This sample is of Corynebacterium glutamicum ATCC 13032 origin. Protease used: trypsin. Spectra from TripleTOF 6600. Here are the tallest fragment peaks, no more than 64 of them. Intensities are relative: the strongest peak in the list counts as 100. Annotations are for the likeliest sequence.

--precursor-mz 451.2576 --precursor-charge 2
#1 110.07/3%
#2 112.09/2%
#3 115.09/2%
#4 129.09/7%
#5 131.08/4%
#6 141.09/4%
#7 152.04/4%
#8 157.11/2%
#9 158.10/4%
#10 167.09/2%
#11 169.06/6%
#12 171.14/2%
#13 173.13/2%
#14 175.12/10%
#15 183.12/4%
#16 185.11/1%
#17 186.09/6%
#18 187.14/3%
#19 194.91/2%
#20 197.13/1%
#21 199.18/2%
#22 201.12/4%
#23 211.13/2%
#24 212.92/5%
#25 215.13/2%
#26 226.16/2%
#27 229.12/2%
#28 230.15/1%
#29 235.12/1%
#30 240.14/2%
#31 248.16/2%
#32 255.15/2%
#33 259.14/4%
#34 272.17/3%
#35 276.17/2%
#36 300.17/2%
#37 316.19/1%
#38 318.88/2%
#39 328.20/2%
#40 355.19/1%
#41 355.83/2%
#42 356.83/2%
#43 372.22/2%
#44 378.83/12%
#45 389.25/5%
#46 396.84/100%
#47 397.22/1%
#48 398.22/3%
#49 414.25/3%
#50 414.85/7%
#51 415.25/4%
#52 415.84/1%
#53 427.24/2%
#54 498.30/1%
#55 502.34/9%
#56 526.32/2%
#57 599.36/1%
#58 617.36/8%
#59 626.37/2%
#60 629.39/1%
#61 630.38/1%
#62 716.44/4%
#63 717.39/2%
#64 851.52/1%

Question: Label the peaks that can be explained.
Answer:
m/z 175.12: y1+ +R
m/z 276.17: y2+ +T
m/z 389.25: y3+ +L
m/z 502.34: y4+ +L
m/z 617.36: y5+ +D
m/z 716.44: y6+ +V
m/z 186.09: b2+ +GQ
m/z 626.37: b6+
m/z 259.14: y2-NH3+
m/z 372.22: y3-NH3+
m/z 599.36: y5-H2O+
m/z 169.06: b2-NH3+
m/z 158.10: a2+

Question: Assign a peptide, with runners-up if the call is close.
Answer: GQVDLLTR
Confidence: confident

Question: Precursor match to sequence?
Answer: Compared with the calculated m/z (451.2587), the error amounts to -2.5 ppm.

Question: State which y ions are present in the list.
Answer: y1, y2, y3, y4, y5 and y6.